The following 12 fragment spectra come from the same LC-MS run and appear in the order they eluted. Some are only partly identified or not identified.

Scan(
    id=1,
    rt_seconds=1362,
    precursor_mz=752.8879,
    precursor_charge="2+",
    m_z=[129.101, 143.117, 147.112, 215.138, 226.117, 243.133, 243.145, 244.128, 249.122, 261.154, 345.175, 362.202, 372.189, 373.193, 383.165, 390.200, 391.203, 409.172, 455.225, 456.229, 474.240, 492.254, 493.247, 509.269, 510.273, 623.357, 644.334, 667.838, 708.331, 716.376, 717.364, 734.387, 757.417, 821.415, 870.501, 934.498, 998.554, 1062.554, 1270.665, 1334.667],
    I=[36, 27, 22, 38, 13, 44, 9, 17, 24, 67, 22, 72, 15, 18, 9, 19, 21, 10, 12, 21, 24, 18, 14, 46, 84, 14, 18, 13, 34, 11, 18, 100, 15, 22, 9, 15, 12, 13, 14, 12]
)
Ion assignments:
  147.112 y1 +K
  409.172 y3 +M[+15.9949]D
  708.331 y6 +GNK
  821.415 y7 +I
  934.498 y8 +L
  1062.554 y10 +GA
  1334.667 y14
  667.838 y14^2
  717.364 y15^2 +V
  129.101 y1-H2O
  244.128 y2-H2O
  345.175 y3-CH4SO
  644.334 y6-CH4SO
  757.417 y7-CH4SO
  870.501 y8-CH4SO
  998.554 y10-CH4SO
  1270.665 y14-CH4SO
  143.117 a2
What it could be:
1. AVGGGTGALIGNKM[+15.9949]DK - 99%
Modified residues: oxidation on M14
Error: -6.8 ppm
Share of listed intensity explained: 32%
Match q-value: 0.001
Measured neutral mass: 1503.761 Da
Cleavage: one end was not made by the enzyme

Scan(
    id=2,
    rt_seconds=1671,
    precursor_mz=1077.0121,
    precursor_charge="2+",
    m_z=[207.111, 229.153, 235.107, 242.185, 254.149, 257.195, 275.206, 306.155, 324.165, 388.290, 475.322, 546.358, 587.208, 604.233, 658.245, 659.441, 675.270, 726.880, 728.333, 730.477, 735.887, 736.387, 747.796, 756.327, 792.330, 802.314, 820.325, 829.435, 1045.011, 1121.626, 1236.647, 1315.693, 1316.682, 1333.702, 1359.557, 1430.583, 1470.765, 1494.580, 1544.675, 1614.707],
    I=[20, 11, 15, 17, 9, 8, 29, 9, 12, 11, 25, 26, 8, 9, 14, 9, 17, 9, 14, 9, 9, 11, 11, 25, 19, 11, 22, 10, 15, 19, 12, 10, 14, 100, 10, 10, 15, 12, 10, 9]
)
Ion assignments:
  275.206 y2 +KK
  388.290 y3 +L
  475.322 y4 +S
  546.358 y5 +A
  659.441 y6 +I
  730.477 y7 +A
  1121.626 y10 +YNN
  1236.647 y11 +D
  1333.702 y12 +P
  1470.765 y13 +H
  735.887 y13^2
  235.107 b2 +AY
  820.325 b7
  1494.580 b13
  747.796 b13^2
  257.195 y2-H2O
  1315.693 y12-H2O
  1316.682 y12-NH3
  726.880 y13-H2O^2
  756.327 b7-CH4SO
  802.314 b7-H2O
  1359.557 b12-CH4SO
  1430.583 b13-CH4SO
  1614.707 b15-CH4SO
  207.111 a2
  792.330 a7
  1045.011 precursor-CH4SO^2
  242.185 LK internal
  306.155 SVH-H2O internal
  324.165 SVH internal
  604.233 PDYNN internal
  675.270 PDYNNA internal
  736.387 y13^2+i
What it could be:
1. AYM[+15.9949]N[+0.9840]SVHPDYNNAIASLKK - 90%
Modified residues: oxidation on M3 and deamidation on N4
Error: -7.5 ppm
Share of listed intensity explained: 88%
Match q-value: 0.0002
Measured neutral mass: 2152.010 Da

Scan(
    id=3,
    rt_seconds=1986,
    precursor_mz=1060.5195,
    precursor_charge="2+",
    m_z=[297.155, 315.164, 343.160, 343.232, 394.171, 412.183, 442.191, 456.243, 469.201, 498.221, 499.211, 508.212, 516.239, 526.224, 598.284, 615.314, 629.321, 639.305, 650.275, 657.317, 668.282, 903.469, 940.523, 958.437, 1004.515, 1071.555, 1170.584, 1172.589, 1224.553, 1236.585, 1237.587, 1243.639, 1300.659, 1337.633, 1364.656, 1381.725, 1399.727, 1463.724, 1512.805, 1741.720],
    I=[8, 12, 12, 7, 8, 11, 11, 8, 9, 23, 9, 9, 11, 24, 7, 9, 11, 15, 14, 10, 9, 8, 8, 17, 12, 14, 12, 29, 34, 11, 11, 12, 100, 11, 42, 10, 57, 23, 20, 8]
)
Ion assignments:
  903.469 y7
  1004.515 y8 +T
  1364.656 y12
  1463.724 y13 +V
  657.317 b8
  343.232 y3-CH4SO
  1071.555 y9-CH4SO
  1243.639 y11-CH4SO
  1300.659 y12-CH4SO
  1399.727 y13-CH4SO
  1512.805 y14-CH4SO
  526.224 b7-H2O
  639.305 b8-H2O
  629.321 a8
  343.160 N[+0.9840]GGL internal
What it could be:
1. GGSN[+0.9840]GGLLVGATMTQRPDLM[+15.9949]K - 85%
Modified residues: deamidation on N4 and oxidation on M20
Error: -7.4 ppm
Share of listed intensity explained: 54%
Measured neutral mass: 2119.024 Da

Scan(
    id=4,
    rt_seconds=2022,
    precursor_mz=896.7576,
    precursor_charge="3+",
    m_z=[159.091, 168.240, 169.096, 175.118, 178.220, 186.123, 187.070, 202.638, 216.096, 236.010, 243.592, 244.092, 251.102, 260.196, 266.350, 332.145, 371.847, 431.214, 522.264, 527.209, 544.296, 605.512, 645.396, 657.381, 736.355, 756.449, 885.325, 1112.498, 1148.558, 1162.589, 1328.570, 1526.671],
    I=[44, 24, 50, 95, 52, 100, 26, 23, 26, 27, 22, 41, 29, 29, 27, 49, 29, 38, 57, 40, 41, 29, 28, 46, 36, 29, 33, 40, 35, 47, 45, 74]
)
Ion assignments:
  175.118 y1 +R
  522.264 y4 +FAE
  736.355 y6 +VD
  1112.498 y9 +NM[+31.9898]V
  1328.570 y11 +SE
  1526.671 y13 +PT
  332.145 b3 +GHH
  431.214 b4 +V
  544.296 b5 +I
  657.381 b6 +L
  756.449 b7 +V
  1162.589 b10 +DYQ
  216.096 EN-CO internal
  244.092 EN internal
What it could be:
1. GHHVILVDYQPTSENM[+31.9898]VVDFAER - 85%
Modified residues: dioxidation on M16
Error: -5.2 ppm
Share of listed intensity explained: 51%
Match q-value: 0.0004
Measured neutral mass: 2687.251 Da

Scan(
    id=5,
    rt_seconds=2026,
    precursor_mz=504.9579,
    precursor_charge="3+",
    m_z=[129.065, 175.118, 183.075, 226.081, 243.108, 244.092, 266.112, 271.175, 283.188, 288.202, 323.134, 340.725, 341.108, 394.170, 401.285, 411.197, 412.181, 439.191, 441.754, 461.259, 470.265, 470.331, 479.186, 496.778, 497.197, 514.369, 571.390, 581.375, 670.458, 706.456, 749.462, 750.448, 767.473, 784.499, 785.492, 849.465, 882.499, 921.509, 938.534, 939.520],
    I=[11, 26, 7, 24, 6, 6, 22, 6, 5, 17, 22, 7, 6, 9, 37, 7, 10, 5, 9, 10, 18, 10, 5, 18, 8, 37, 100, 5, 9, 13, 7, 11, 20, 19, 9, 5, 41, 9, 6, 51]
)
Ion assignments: no assignments
What it could be: no confident match
Measured neutral mass: 1511.852 Da

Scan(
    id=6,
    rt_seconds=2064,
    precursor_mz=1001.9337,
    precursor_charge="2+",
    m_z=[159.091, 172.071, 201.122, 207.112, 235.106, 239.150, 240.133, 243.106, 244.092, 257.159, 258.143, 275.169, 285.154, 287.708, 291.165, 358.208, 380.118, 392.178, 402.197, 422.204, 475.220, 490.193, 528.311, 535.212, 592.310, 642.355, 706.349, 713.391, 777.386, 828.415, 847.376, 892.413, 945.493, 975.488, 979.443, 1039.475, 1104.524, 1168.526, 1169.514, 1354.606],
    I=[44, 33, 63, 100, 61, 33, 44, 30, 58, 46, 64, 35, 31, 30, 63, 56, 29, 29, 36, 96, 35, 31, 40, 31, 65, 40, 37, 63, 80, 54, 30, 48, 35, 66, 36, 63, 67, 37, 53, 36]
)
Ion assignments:
  275.169 y2 +QK
  422.204 y3 +M[+15.9949]
  592.310 y5 +GL
  706.349 y6 +N
  777.386 y7 +A
  892.413 y8 +D
  1039.475 y9 +F
  1168.526 y10 +E
  1354.606 y11 +W
  235.106 b2 +AY
  535.212 b5 +GNE
  257.159 y2-H2O
  258.143 y2-NH3
  358.208 y3-CH4SO
  528.311 y5-CH4SO
  642.355 y6-CH4SO
  713.391 y7-CH4SO
  828.415 y8-CH4SO
  975.488 y9-CH4SO
  1104.524 y10-CH4SO
  207.112 a2
  172.071 GN internal
  243.106 ANG internal
  244.092 NE internal
  285.154 NGL internal
  159.091 W immonium
What it could be:
1. AYGNENWEFDANGLM[+15.9949]QK - 90%
Modified residues: oxidation on M15
Error: +0.1 ppm
Share of listed intensity explained: 72%
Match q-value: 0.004
Measured neutral mass: 2001.853 Da

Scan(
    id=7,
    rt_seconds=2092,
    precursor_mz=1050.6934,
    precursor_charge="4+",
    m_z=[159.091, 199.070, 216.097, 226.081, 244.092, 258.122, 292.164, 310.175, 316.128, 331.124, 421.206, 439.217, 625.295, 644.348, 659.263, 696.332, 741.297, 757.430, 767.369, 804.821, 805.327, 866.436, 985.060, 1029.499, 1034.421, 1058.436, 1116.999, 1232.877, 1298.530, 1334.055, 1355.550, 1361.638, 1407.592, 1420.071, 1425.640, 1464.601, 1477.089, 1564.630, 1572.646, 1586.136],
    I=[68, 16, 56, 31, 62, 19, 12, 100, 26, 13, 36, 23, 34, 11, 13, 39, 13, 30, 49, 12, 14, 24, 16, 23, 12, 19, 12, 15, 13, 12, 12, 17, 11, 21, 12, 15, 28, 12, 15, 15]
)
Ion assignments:
  310.175 y2 +YK
  439.217 y3 +E
  625.295 y4 +W
  696.332 y5 +A
  767.369 y6 +A
  866.436 y7 +V
  1029.499 y8 +Y
  1361.638 y11 +NFA
  1116.999 y19^2
  244.092 b2 +NE
  331.124 b3 +S
  659.263 b11^2
  804.821 b13^2 +YQ
  1420.071 b24^2
  1477.089 b25^2 +N
  985.060 b25^3
  1586.136 b27^2 +FA
  292.164 y2-H2O
  421.206 y3-H2O
  226.081 b2-H2O
  216.097 a2
  258.122 AW internal
  316.128 WE internal
  159.091 W immonium
  805.327 b13^2+i
What it could be:
1. NESC[+71.0371]GGHFREEYQTEEGEALRDDDNFAYVAAWEYK - 35%
Measured neutral mass: 4198.744 Da

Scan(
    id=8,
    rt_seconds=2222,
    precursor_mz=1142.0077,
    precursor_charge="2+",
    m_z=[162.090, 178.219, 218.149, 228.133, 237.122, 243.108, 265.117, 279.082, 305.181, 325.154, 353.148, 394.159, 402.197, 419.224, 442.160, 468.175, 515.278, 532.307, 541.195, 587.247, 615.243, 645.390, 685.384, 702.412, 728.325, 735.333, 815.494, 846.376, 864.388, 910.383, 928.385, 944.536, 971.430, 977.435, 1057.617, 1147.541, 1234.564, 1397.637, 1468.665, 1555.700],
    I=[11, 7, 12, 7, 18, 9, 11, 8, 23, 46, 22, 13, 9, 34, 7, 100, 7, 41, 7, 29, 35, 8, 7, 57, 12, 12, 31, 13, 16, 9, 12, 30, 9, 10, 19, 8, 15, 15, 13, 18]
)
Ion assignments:
  735.333 y6
  977.435 y8 +NQ
  1147.541 y10 +AV
  1234.564 y11 +S
  1397.637 y12 +Y
  1468.665 y13 +A
  1555.700 y14 +S
  353.148 b2 +[+26.0157]-YY
  468.175 b3 +D
  615.243 b4 +F
  728.325 b5 +L
  162.090 a1
  325.154 a2
  587.247 a4
  243.108 NQ internal
What it could be:
1. [+26.0157]-YYDFLSAYSAVNQGHC[+57.0215]HPK - 85%
Modified residues: an acetaldehyde adduct on the N-terminus and carbamidomethylation on C16
Error: -9.0 ppm
Share of listed intensity explained: 46%
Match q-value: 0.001
Measured neutral mass: 2282.001 Da

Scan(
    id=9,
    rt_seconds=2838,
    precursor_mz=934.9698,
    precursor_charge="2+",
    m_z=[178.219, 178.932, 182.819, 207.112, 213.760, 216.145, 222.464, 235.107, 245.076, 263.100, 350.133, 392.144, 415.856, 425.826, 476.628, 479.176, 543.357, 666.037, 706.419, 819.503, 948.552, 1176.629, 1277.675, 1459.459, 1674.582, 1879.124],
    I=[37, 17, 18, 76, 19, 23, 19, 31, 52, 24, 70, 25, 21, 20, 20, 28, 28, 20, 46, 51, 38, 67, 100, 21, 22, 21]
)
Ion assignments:
  543.357 y4
  706.419 y5 +Y
  819.503 y6 +L
  948.552 y7 +E
  1176.629 y9 +NN
  1277.675 y10 +T
  235.107 b2 +SF
  350.133 b3 +D
  479.176 b4 +E
  207.112 a2
  245.076 DE internal
  263.100 FD internal
  392.144 FDE internal
What it could be:
1. SFDELTNNELYNLLR[+28.0313] - 85%
Modified residues: dimethylation on R15
Error: -3.5 ppm
Share of listed intensity explained: 69%
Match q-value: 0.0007
Measured neutral mass: 1867.925 Da

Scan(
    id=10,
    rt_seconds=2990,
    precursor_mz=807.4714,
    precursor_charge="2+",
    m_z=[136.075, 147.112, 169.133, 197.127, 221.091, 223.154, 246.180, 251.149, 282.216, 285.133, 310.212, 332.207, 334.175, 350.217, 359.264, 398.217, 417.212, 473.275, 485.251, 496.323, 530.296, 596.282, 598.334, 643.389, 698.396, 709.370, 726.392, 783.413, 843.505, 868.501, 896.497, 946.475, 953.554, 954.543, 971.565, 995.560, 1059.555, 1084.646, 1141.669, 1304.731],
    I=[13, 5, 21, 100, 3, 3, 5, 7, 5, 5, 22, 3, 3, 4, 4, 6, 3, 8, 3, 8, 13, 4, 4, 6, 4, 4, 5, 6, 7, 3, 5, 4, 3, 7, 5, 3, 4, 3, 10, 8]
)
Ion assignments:
  147.112 y1 +K
  246.180 y2 +V
  359.264 y3 +L
  496.323 y4 +H
  843.505 y7 +SLF
  1084.646 y9 +IQ
  1141.669 y10 +G
  1304.731 y11 +Y
  197.127 b2 +[+26.0157]-IG
  310.212 b3 +I
  473.275 b4 +Y
  530.296 b5 +G
  169.133 a2
  282.216 a3
  221.091 YG internal
  223.154 HL-CO internal
  251.149 HL internal
  285.133 FH internal
  334.175 GIY internal
  350.217 HLV internal
  398.217 LFH internal
  485.251 SLFH internal
  136.075 Y immonium
What it could be:
1. [+26.0157]-IGIYGIQSLFHLVK - 90%
Modified residues: an acetaldehyde adduct on the N-terminus
Error: -3.6 ppm
Share of listed intensity explained: 78%
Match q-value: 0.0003
Measured neutral mass: 1612.928 Da

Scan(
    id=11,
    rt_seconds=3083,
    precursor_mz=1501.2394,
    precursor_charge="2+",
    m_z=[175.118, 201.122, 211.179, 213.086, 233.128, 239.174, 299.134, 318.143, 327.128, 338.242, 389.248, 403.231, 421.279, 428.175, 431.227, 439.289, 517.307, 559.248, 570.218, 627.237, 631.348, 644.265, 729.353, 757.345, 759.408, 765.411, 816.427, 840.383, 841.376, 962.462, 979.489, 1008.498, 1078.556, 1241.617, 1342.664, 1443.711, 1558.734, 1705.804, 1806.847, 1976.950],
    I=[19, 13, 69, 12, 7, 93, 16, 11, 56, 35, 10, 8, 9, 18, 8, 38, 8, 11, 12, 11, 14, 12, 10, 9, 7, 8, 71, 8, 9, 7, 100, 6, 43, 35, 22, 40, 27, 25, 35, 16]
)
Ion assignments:
  175.118 y1 +R
  389.248 y3 +TI
  517.307 y4 +Q
  631.348 y5 +N
  759.408 y6 +Q
  816.427 y7 +G
  979.489 y8 +Y
  1078.556 y9 +V
  1241.617 y10 +Y
  1342.664 y11 +T
  1443.711 y12 +T
  1558.734 y13 +D
  1705.804 y14 +F
  1806.847 y15 +T
  1976.950 y17 +GL
  239.174 b2 +[+26.0157]-VL
  338.242 b3 +V
  439.289 b4 +T
  765.411 b7 +PDN
  962.462 y8-NH3
  421.279 b4-H2O
  1008.498 b9-NH3
  211.179 a2
  201.122 VT internal
  213.086 PD internal
  318.143 PYG internal
  327.128 PDN internal
  428.175 TPDN internal
  431.227 PYGL internal
  644.265 PDNPYG internal
What it could be:
1. [+26.0157]-VLVTPDNPYGLTFDTTYVYGQNQTIR - 85%
Modified residues: an acetaldehyde adduct on the N-terminus
Error: -7.5 ppm
Share of listed intensity explained: 90%
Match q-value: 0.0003
Measured neutral mass: 3000.464 Da

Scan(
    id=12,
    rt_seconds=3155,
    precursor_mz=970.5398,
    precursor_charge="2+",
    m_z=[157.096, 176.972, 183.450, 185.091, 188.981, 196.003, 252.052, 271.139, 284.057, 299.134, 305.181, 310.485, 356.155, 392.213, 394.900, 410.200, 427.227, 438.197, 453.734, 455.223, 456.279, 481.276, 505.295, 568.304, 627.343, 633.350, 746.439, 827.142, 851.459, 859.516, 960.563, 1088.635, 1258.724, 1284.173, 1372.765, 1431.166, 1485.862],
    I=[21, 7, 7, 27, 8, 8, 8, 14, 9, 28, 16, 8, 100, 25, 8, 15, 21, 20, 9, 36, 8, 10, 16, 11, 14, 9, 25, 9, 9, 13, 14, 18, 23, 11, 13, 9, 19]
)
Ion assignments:
  305.181 y3 +SAK
  392.213 y4 +S
  505.295 y5 +I
  633.350 y6 +Q
  746.439 y7 +L
  859.516 y8 +L
  960.563 y9 +T
  1088.635 y10 +Q
  1258.724 y12 +GL
  1372.765 y13 +N
  1485.862 y14 +L
  185.091 b2 +[+26.0157]-SA
  299.134 b3 +N
  356.155 b4 +G
  455.223 b5 +V
  568.304 b6 +L
  438.197 b5-NH3
  157.096 a2
  271.139 a3
  427.227 a5
  456.279 LQTL internal
What it could be:
1. [+26.0157]-SANGVLNGLQTLLQISSAK - 85%
Modified residues: an acetaldehyde adduct on the N-terminus
Error: -4.5 ppm
Share of listed intensity explained: 76%
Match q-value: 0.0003
Measured neutral mass: 1939.065 Da

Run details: Species of origin: Flavobacterium johnsoniae UW101. Experimental condition: strain: UW101; material: soluble fraction; extract: SDS-PAGE gel bands, trypsin digest. Cleavage enzyme: trypsin. Spectra from Orbitrap Fusion Lumos.